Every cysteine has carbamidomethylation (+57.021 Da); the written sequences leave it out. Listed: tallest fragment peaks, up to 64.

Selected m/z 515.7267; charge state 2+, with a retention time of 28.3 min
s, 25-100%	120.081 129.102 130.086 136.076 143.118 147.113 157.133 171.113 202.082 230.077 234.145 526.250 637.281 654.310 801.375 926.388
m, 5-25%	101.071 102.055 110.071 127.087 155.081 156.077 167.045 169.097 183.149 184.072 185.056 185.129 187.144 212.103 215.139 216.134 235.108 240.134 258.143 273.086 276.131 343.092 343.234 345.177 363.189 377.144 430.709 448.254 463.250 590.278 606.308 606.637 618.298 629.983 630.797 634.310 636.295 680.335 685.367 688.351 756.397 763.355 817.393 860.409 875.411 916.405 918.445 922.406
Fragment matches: y(1)+ +K = 147.113; y(2)+ +S = 234.145; y(3)+ +E = 363.189; y(4)+ +Y = 526.250; y(5)+ +Q = 654.310; y(6)+ +F = 801.375; y(7)+ +D = 916.405; b(2)+ +ND = 230.077; b(3)+ +F = 377.144; y(1)-H2O+ = 129.102; y(1)-NH3+ = 130.086; y(2)-H2O+ = 216.134; y(3)-H2O+ = 345.177; y(5)-H2O+ = 636.295; y(5)-NH3+ = 637.281; a(2)+ = 202.082; immonium Q = 101.071; immonium E = 102.055; immonium F = 120.081; immonium Y = 136.076
Proposed sequence: NDFQYESK
ID confidence: confident, 99%
Modifications: none; Formula: C45H63N11O17; Monoisotopic mass: 1029.4403 Da; Precursor mass error: -1.4 ppm; Matched intensity: 50%; Cleavages seen: 7 of 7; Residues whose order the peaks leave open: none

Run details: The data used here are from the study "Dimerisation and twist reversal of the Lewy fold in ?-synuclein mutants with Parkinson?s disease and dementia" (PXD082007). This one is from Homo sapiens. Sample conditions: material: brain; extract: sarkosyl-insoluble fraction; method: label-free LC-MS/MS, Q Exactive Plus. Proteins were proteolysed with trypsin. Peptide fragmentation: HCD.